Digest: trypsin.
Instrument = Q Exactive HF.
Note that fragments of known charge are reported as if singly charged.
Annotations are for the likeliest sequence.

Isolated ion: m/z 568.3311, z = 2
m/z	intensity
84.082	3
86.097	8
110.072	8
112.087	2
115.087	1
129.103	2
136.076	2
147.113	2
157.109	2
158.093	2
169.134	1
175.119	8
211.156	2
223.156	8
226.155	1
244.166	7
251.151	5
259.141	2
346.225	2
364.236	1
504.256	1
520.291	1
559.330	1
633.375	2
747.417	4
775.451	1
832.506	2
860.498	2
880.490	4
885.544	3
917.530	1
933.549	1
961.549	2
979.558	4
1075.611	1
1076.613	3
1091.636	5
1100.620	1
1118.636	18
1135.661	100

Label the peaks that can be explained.
y1 +R (175.119), y7 (880.490), y8 +V (979.558), b4 (520.291), b5 +L (633.375), b6 +N (747.417), b7 +L (860.498), b8 +T (961.549), y1-H2O (157.109), y1-NH3 (158.093), y2-NH3 (259.141), a7 (832.506), a8 (933.549), precursor-H2O²⁺ (559.330), precursor (1135.661), imm(L/I) (86.097), imm(R-NH3) (112.087), imm(Y) (136.076)

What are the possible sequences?
1. RVTYLNLTR: 99%

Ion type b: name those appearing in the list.
b4, b5, b6, b7 and b8.

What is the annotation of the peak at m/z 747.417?
m/z 747.417: b6, the first 6 residues (RVTYLN), charge 1+.

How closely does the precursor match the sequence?
Computed m/z 568.3327, giving -2.9 ppm error.